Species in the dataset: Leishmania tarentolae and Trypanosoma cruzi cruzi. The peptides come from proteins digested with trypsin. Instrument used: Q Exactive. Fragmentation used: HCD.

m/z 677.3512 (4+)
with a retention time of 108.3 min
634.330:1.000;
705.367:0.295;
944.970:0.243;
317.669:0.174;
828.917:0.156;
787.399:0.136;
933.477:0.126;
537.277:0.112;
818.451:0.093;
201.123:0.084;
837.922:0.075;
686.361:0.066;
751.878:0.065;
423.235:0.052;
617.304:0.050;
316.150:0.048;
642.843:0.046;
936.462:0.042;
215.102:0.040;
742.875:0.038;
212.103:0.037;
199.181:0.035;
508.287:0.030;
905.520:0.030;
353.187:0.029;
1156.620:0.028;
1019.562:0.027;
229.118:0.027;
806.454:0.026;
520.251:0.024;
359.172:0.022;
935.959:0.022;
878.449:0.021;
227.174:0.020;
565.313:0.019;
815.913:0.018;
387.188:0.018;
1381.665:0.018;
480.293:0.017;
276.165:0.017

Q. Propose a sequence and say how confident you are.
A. ILGSHGAGLVNHQSMATVDIAPNFTR [99%]

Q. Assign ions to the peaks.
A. 276.165 = y2; 423.235 = y3; 537.277 = y4; 634.330 = y5; 317.669 = y5^2; 705.367 = y6; 353.187 = y6^2; 818.451 = y7; 933.477 = y8; 227.174 = b2; 508.287 = b5; 565.313 = b6; 806.454 = b9; 905.520 = b10; 1019.562 = b11; 1156.620 = b12; 642.843 = b13^2; 686.361 = b14^2; 751.878 = b15^2; 787.399 = b16^2; 837.922 = b17^2; 944.970 = b19^2; 520.251 = y4-NH3; 617.304 = y5-NH3; 742.875 = b15-H2O^2; 828.917 = b17-H2O^2; 878.449 = b18-H2O^2; 935.959 = b19-H2O^2; 936.462 = b19-NH3^2; 199.181 = a2; 480.293 = a5; 201.123 = internal TV; 212.103 = internal PN; 215.102 = internal VD; 229.118 = internal DI; 316.150 = internal TVD; 359.172 = internal PNF; 387.188 = internal ATVD

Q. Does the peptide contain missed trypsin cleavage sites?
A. None present.

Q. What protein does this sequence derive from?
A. Uncharacterized protein (LtaPh_2706400, A0A640KK59, Leishmania tarentolae), residues 41 to 66.

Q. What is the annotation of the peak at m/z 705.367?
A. Ion: y6. m/z: 705.367. Corresponds to the last 6 residues (APNFTR), charge 1+.